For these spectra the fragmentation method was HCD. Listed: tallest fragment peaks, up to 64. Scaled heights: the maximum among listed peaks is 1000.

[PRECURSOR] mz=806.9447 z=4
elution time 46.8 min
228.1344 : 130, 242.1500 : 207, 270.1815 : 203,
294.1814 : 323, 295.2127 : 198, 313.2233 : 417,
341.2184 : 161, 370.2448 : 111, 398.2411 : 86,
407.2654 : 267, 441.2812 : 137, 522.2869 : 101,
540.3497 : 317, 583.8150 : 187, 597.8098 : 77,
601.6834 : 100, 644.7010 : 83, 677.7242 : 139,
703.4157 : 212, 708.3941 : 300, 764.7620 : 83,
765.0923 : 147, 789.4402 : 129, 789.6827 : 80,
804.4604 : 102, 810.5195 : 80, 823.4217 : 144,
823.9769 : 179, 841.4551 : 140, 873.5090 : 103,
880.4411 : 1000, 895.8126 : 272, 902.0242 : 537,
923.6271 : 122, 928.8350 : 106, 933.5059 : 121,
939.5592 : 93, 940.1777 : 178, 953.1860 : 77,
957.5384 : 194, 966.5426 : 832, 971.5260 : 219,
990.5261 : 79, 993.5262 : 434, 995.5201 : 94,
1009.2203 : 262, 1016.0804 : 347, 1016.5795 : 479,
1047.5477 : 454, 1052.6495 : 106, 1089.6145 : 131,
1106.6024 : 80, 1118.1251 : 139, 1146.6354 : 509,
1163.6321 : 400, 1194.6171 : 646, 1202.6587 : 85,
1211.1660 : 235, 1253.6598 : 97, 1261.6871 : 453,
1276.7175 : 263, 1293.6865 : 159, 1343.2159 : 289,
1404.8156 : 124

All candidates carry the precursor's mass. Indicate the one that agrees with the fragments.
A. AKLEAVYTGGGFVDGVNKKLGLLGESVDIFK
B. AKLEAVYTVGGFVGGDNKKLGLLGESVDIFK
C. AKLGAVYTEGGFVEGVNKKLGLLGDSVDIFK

C, sequence AKLGAVYTEGGFVEGVNKKLGLLGDSVDIFK. b and y ions with a match: 22 for A, 9 for B and 44 for C.

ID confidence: very high
Peak assignments: {"228.13": "internal GAV", "242.15": "internal LGA", "294.18": "y2", "295.21": "b3-H2O", "313.22": "b3", "341.22": "internal LGAV", "370.24": "b4", "407.27": "y3", "441.28": "b5", "522.29": "y4", "540.35": "b6", "597.81": "b12^2+", "601.68": "y17^3+", "644.70": "y18^3+", "677.72": "y19^3+", "703.42": "b7", "708.39": "y6", "764.76": "y22^3+", "765.09": "y22^3+ isotope", "804.46": "b8", "823.42": "y7", "823.98": "y15^2+", "841.46": "y24^3+", "873.51": "y16^2+", "880.44": "y8", "895.81": "y25^3+", "902.02": "y17^2+", "928.84": "y26^3+", "933.51": "b9", "940.18": "b28^3+", "957.54": "y18-H2O^2+", "966.54": "y18^2+", "971.53": "y28^3+", "990.53": "b10", "993.53": "y9", "1009.22": "y29^3+", "1016.08": "y19^2+", "1016.58": "y19^2+ isotope", "1047.55": "b11", "1089.61": "y20^2+", "1106.60": "y10", "1118.13": "y21^2+", "1146.64": "y22^2+", "1163.63": "y11", "1194.62": "b12", "1202.66": "y23-NH3^2+", "1211.17": "y23^2+", "1261.69": "y24^2+", "1276.72": "y12", "1293.69": "b13", "1343.22": "y25^2+", "1404.82": "y13"}